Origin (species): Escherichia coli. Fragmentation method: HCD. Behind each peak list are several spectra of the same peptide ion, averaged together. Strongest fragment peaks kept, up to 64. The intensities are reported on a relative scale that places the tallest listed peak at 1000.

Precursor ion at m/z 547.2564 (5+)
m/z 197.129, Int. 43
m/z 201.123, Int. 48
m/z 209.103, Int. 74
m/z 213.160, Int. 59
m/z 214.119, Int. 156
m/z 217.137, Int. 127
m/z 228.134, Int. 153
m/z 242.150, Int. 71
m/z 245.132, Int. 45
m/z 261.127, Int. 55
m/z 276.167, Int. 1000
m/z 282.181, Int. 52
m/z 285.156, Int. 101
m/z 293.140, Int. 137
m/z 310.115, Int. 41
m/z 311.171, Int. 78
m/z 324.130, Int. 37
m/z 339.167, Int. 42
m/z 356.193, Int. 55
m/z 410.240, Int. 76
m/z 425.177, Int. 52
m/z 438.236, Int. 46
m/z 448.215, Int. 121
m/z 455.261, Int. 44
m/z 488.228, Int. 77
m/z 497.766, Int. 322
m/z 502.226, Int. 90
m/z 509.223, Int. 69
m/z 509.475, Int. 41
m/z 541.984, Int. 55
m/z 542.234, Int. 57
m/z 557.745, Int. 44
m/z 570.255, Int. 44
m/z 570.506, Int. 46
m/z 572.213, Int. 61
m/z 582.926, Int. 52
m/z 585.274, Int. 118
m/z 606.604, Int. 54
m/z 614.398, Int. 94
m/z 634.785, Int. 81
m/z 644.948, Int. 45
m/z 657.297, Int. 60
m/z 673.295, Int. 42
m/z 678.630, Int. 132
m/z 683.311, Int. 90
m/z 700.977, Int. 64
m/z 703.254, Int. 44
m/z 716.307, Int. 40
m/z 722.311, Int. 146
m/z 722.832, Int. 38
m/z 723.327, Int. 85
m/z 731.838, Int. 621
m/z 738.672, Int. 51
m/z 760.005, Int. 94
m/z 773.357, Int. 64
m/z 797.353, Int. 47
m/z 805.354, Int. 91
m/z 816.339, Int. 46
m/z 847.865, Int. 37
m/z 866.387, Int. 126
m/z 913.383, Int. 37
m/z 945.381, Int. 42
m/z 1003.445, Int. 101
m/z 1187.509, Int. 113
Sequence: AGLNVLM[+15.9949]TDAHMPPHQHGSHHGDTR
Certainty: 0.50
Next best: AGLNVLMTDAHM[+15.9949]PPHQHGSHHGDTR (0.50)
These differ only in where the modification sits.
Organism: Escherichia coli
Ion assignments (top candidate): y2 = 276.167 | y13++ = 731.838 | int. NV = 214.119 | int. LN = 228.134 | y5++ = 293.140 | y8 = 866.387 | y4 = 448.215 | y5 = 585.274 | y9 = 1003.445 | int. GLN = 285.156 | y20+++ = 760.005 | y9++ = 502.226 | y12++ = 683.311 | y13-NH3++ = 723.327 | y11++ = 634.785 | y13+++ = 488.228 | int. AH = 209.103 | b3 = 242.150 | int. VL = 213.160 | int. LM[+15.9949] = 261.127 | b4 = 356.193 | int. TDAH = 425.177 | y14++ = 797.353 | b5-NH3 = 438.236 | b5 = 455.261 | y10-NH3++ = 557.745 | y18+++ = 673.295 | b4-NH3 = 339.167 | int. HGD = 310.115 | y13-H2O++ = 722.832 | int. DAH = 324.130